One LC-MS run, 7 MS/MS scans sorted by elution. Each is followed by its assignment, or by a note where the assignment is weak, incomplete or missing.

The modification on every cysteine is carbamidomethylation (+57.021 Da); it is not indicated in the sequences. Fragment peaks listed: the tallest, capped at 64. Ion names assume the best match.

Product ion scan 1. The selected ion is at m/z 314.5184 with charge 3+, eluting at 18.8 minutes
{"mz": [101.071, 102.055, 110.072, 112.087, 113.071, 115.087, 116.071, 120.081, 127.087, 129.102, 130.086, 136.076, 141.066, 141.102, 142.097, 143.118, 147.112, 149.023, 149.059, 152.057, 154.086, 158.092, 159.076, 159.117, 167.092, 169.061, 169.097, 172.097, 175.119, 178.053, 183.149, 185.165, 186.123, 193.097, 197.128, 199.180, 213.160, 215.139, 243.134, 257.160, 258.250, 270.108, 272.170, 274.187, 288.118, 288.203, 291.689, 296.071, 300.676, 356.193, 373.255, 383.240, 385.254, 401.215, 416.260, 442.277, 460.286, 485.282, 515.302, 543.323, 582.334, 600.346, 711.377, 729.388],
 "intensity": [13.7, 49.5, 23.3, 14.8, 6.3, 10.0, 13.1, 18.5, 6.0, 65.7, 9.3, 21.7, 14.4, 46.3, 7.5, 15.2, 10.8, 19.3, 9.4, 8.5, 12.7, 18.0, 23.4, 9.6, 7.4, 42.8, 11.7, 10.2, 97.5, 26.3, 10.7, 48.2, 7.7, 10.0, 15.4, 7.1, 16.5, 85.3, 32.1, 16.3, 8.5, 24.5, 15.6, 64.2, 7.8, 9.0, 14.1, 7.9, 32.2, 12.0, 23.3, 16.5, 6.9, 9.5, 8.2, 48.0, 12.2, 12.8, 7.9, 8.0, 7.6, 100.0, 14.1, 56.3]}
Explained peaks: 175.119 y1 | 288.203 y2 | 416.260 y3 | 257.160 y4 2+ | 600.346 y5 | 300.676 y5 2+ | 729.388 y6 | 213.160 b2 | 158.092 y1-NH3 | 582.334 y5-H2O | 711.377 y6-H2O | 356.193 y6-H2O 2+ | 185.165 a2 | 101.071 Imm-Q | 102.055 Imm-E | 112.087 Imm-R-NH3
Proposed sequence: LVESPQLR
Certainty: strong, 95%
Formula: C41H72N12O13
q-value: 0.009
Measured neutral mass: 940.533 Da
Residues whose order the peaks leave open: L1-V2

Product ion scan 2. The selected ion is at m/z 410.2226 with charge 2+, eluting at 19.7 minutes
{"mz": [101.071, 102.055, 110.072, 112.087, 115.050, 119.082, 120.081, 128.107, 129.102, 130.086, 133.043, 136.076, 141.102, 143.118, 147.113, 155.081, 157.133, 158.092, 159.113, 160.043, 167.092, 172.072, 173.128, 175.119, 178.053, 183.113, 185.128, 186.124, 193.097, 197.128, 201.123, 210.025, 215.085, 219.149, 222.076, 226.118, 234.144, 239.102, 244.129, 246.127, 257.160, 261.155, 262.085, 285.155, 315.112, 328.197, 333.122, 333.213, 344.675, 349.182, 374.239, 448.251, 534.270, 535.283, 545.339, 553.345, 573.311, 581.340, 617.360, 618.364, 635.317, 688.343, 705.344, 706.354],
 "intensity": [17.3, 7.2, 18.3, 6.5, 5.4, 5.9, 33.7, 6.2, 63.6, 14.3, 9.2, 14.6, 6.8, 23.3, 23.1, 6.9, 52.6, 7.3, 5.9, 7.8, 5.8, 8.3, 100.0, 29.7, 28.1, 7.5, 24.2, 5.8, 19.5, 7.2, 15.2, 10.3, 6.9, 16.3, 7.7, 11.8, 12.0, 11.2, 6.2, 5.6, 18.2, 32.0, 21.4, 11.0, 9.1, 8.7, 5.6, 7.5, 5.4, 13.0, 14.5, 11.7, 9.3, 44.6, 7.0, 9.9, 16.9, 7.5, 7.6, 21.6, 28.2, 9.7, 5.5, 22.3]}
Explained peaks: 147.113 y1 | 261.155 y2 | 374.239 y3 | 534.270 y4 | 635.317 y5 | 706.354 y6 | 185.128 b2 | 129.102 y1-H2O | 130.086 y1-NH3 | 244.129 y2-NH3 | 688.343 y6-H2O | 344.675 y6-H2O 2+ | 157.133 a2 | 315.112 internal-ATC-H2O | 333.122 internal-ATC | 133.043 Imm-C(cam)
Proposed sequence: LATCINK
Certainty: very strong, 98%
Formula: C34H62N10O11S
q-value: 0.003
Measured neutral mass: 818.431 Da
Residues whose order the peaks leave open: none

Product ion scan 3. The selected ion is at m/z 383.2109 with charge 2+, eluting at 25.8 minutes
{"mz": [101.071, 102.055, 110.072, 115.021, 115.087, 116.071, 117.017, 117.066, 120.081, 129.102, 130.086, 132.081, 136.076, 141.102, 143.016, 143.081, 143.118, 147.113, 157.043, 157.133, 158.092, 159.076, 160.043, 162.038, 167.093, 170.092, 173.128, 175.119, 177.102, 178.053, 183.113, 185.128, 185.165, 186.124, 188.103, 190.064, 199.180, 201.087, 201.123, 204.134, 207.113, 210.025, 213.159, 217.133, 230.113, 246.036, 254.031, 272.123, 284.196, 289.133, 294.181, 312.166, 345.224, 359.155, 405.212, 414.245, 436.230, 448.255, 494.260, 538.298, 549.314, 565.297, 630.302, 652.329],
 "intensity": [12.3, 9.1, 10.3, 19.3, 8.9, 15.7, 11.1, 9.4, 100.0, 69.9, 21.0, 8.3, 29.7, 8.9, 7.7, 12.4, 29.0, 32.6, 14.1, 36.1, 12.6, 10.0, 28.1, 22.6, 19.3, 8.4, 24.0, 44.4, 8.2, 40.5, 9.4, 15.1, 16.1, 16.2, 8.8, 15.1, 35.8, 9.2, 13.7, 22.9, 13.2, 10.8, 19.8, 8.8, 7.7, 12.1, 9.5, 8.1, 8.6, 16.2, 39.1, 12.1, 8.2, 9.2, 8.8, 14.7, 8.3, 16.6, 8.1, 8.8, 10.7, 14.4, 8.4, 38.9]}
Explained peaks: 147.113 y1 | 294.181 y2 | 494.260 y4 | 565.297 y5 | 652.329 y6 | 201.123 b2 | 129.102 y1-H2O | 130.086 y1-NH3 | 405.212 y3-H2O | 183.113 b2-H2O | 173.128 a2 | 230.113 internal-SAA | 272.123 internal-AAE | 359.155 internal-SAAE | 102.055 Imm-E | 120.081 Imm-F
Proposed sequence: ISAAEFK
Certainty: strong, 90%
Formula: C35H56N8O11
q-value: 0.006
Measured neutral mass: 764.407 Da
Residues whose order the peaks leave open: A4-E5

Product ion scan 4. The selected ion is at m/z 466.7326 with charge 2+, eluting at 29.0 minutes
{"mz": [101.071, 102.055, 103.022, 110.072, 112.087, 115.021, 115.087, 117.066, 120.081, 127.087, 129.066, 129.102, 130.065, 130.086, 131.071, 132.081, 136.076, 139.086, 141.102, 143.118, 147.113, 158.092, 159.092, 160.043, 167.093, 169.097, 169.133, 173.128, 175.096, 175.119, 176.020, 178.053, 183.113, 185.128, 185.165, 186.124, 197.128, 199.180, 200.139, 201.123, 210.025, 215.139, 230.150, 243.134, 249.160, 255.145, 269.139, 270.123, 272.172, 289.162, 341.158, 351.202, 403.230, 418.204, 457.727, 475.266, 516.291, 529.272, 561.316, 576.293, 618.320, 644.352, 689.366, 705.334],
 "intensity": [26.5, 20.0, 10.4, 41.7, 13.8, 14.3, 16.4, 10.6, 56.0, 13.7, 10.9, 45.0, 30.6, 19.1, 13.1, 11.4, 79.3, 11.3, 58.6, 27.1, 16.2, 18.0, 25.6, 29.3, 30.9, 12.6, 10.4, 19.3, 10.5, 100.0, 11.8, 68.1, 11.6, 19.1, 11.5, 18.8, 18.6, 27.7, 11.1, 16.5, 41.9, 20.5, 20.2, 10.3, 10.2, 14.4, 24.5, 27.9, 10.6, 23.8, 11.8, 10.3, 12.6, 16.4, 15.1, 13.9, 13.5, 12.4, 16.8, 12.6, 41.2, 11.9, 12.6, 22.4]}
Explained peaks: 175.119 y1 | 289.162 y2 | 418.204 y3 | 618.320 y5 | 158.092 y1-NH3 | 101.071 a1 | 457.727 precursor-H2O 2+ | 102.055 Imm-E | 112.087 Imm-R-NH3 | 159.092 Imm-W
Proposed sequence: QWSLENR
Certainty: weak, 50%
Measured neutral mass: 931.451 Da

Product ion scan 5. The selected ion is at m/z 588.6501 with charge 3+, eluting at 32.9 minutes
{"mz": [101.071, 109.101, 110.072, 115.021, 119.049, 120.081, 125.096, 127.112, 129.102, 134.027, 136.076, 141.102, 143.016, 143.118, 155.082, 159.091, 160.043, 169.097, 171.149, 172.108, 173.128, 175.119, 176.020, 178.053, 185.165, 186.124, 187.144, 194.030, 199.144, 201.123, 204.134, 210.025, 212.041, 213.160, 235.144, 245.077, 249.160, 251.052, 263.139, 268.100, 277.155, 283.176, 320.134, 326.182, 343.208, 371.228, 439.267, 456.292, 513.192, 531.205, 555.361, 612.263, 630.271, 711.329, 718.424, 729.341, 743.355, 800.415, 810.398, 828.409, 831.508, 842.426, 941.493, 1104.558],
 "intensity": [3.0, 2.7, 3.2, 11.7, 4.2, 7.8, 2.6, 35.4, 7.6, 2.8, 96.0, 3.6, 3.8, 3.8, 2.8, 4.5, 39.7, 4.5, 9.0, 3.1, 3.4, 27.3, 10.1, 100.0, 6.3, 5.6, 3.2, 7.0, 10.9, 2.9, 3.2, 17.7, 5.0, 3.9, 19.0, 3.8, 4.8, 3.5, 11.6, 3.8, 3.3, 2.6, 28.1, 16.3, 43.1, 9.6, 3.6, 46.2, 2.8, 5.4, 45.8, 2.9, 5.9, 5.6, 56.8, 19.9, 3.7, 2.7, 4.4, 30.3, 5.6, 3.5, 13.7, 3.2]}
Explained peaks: no assignments
Proposed sequence: unknown
Measured neutral mass: 1762.928 Da

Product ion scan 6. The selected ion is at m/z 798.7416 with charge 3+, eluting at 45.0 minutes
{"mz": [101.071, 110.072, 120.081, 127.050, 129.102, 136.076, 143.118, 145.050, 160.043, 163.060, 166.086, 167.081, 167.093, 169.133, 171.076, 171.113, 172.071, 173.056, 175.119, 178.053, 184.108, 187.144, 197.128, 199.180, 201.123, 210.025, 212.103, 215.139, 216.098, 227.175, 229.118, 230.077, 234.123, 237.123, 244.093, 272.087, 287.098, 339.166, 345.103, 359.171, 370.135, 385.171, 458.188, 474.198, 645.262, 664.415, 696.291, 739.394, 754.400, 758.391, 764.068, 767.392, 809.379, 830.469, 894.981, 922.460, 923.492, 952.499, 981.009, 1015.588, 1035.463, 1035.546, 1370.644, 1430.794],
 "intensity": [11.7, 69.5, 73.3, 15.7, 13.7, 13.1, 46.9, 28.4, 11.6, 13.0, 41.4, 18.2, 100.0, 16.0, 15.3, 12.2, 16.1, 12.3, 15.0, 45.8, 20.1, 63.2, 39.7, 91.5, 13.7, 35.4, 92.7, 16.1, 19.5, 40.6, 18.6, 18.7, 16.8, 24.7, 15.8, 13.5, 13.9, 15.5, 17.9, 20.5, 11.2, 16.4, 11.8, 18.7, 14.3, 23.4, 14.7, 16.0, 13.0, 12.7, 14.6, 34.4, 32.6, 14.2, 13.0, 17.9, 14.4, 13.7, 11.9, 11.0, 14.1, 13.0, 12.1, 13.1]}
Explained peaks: no assignments
Proposed sequence: unassigned
Measured neutral mass: 2393.203 Da

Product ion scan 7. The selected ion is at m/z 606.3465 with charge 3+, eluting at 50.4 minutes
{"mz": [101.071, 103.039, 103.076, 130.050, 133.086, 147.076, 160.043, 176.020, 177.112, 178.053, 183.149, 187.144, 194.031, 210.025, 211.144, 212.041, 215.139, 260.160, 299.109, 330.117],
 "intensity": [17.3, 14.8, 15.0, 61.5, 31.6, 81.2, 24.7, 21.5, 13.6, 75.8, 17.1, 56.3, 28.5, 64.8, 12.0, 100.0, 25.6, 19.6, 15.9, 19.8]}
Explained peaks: no assignments
Proposed sequence: no confident match
Measured neutral mass: 1816.018 Da

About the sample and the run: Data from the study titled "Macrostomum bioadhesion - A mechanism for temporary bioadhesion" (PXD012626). The sample was prepared from Macrostomum lignano. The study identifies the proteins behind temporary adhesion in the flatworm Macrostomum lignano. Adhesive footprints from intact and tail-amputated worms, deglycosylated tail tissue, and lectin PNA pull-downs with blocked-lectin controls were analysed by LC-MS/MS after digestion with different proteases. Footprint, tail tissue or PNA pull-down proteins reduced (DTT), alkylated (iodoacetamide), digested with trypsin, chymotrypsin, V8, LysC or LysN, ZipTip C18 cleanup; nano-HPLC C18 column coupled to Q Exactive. Conditions of this sample: strain: DV1; material: adhesive footprints. Proteins were proteolysed with trypsin. MS/MS on Q Exactive, fragmentation by HCD.